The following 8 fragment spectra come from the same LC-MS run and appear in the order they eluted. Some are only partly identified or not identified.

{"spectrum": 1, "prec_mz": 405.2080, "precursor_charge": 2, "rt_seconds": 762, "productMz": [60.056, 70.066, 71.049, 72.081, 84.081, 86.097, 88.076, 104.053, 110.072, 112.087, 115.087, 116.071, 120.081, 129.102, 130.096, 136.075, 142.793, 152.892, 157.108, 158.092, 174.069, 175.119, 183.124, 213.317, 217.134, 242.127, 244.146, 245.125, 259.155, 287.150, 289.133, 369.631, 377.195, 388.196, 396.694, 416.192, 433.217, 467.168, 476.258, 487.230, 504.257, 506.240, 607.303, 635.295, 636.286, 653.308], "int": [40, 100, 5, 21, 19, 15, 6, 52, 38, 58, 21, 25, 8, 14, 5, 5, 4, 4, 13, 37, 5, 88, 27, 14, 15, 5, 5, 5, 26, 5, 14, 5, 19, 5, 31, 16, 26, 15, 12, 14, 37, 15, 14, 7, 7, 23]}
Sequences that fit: none found

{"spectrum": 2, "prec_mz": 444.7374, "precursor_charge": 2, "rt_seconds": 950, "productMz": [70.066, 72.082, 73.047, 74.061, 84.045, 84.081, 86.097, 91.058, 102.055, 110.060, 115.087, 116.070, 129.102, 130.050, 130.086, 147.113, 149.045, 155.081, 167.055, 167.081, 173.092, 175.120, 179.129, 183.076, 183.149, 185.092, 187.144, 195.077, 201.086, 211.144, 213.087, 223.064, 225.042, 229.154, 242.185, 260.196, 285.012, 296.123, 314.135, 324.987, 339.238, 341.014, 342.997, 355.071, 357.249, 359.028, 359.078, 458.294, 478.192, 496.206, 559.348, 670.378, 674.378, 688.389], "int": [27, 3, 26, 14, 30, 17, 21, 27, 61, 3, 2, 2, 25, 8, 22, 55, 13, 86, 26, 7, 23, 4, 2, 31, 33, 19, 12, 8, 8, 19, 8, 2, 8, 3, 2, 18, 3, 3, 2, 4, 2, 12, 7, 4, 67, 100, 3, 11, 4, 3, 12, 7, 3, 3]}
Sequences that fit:
1. AEEADIIK (confidence 60%)
Fragment annotation:
- 102.06: imm E
- 147.11: y1
- 183.08: b2-H2O
- 84.05: imm E-H2O
- 129.10: y1-H2O
- 173.09: a2
- 130.09: y1-NH3
- 86.10: imm L/I
- 260.20: y2
- 84.08: imm K-NH3
- 559.35: y5
- 201.09: b2
- 670.38: y6-H2O
- 688.39: y6
- 242.19: y2-H2O

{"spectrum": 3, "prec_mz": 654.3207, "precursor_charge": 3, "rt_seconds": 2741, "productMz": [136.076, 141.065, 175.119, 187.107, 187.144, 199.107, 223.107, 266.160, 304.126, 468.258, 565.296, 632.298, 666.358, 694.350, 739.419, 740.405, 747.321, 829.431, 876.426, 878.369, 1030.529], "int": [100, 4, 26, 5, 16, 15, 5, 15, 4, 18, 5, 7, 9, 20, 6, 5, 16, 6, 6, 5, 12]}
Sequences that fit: unidentified

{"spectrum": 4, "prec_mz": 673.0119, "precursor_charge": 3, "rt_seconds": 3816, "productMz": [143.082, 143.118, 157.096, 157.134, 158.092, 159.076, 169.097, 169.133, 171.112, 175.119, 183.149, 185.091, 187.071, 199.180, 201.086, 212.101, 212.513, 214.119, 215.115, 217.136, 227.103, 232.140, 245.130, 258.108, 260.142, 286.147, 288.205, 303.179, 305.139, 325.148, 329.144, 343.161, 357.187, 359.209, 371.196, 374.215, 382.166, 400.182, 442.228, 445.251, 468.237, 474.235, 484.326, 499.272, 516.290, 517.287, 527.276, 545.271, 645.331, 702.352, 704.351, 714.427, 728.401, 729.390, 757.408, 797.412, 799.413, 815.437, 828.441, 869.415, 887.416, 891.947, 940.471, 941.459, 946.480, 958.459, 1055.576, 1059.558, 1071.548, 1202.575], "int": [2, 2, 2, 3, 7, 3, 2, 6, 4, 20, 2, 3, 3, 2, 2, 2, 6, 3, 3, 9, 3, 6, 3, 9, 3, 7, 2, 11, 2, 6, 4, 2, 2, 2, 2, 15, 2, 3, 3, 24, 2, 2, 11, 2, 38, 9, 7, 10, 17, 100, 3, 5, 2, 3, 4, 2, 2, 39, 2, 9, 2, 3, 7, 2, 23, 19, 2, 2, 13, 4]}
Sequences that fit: unassigned

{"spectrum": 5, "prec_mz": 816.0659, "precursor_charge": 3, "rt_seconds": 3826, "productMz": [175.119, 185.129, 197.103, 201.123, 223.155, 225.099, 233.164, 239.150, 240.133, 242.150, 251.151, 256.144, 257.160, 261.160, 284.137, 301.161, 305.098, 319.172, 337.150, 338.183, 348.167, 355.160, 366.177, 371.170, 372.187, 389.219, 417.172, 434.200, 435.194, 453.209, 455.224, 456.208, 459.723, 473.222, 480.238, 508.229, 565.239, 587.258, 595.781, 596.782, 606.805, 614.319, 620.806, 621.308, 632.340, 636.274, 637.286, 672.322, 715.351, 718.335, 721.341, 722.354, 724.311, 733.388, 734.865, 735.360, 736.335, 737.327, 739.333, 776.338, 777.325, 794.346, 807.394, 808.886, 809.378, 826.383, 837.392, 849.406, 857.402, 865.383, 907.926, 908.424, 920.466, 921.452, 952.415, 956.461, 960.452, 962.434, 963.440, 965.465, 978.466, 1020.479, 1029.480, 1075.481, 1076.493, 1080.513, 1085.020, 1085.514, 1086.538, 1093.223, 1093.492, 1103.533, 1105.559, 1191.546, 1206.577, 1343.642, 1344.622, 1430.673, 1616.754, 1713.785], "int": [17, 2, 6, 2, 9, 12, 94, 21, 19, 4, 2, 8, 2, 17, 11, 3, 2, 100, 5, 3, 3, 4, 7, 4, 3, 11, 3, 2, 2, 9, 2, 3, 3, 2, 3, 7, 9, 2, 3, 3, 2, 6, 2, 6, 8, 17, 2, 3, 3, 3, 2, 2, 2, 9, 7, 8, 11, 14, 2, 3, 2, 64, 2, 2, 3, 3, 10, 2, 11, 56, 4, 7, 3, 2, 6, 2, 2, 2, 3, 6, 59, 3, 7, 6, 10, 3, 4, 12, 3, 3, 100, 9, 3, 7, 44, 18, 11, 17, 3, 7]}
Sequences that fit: no peptide assigned

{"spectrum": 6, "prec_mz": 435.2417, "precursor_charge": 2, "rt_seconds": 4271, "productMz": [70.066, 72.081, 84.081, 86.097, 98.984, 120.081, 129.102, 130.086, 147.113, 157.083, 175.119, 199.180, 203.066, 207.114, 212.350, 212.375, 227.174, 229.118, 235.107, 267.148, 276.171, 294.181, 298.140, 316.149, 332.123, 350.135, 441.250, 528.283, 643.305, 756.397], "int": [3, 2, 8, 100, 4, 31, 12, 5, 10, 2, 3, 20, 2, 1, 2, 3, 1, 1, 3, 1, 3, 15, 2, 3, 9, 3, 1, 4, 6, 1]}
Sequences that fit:
1. LLDSFFK (confidence 90%)
2. LLDAYFK (confidence 5%)
Different peptides fit this precursor.
Calculated mass: 868.4695 Da
Share of listed intensity explained: 92%
Fragment annotation, assuming the first:
- 86.10: imm L/I
- 120.08: imm F
- 199.18: a2
- 294.18: y2
- 129.10: y1-H2O
- 147.11: y1
- 332.12: internal DSF-H2O
- 84.08: imm K-NH3
- 643.31: y5
- 130.09: y1-NH3
- 528.28: y4
- 350.14: internal DSF
- 235.11: internal SF
- 276.17: y2-H2O
- 316.15: internal LDS
- 298.14: internal LDS-H2O
- 203.07: internal DS
- 441.25: y3
- 227.17: b2
- 229.12: internal LD
- 756.40: y6
- 207.11: internal SF-CO

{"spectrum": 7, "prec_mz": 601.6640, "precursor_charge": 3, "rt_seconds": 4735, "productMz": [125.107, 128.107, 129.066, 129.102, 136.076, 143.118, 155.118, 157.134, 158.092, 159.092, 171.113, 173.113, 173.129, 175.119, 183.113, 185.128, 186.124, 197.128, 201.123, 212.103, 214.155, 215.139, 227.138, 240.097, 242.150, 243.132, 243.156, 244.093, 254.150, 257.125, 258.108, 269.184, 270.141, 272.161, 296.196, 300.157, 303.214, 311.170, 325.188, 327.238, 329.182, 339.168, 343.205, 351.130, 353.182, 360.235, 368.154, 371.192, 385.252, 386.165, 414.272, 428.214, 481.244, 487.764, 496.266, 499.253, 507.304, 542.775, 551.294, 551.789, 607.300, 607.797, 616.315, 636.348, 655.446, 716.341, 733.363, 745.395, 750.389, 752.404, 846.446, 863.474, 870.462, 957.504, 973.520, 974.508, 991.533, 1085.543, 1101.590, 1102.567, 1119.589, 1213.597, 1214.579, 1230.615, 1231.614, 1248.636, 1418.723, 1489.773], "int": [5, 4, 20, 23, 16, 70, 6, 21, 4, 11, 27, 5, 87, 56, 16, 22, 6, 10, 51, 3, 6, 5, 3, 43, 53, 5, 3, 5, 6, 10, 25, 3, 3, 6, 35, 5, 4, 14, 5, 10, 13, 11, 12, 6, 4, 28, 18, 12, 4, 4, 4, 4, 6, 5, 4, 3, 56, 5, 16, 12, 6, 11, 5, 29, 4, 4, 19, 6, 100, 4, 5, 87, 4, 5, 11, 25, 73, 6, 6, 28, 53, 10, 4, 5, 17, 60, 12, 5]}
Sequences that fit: no reliable match

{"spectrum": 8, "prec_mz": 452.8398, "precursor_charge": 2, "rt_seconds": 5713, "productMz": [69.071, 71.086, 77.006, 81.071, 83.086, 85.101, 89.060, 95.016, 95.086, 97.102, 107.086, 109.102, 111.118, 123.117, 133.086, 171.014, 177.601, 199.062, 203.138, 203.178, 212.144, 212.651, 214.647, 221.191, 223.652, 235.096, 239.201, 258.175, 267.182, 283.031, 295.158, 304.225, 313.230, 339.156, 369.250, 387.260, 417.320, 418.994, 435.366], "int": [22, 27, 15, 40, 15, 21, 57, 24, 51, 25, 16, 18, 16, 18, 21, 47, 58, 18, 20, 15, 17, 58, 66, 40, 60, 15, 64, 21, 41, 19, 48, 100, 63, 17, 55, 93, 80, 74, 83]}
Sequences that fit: not identified

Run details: The material is from Hyphomicrobium sp. MC8b. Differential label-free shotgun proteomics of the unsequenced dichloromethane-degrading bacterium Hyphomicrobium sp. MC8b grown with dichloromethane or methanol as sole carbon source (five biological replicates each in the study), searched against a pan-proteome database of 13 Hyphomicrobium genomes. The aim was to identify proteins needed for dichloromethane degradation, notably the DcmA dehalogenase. Sample details: strain: MC8b; material: cells; medium: mineral minimal medium; time: exponential phase; genome: PRJEB40967. Protein digestion was performed with trypsin. MS/MS acquired on Q Exactive HF.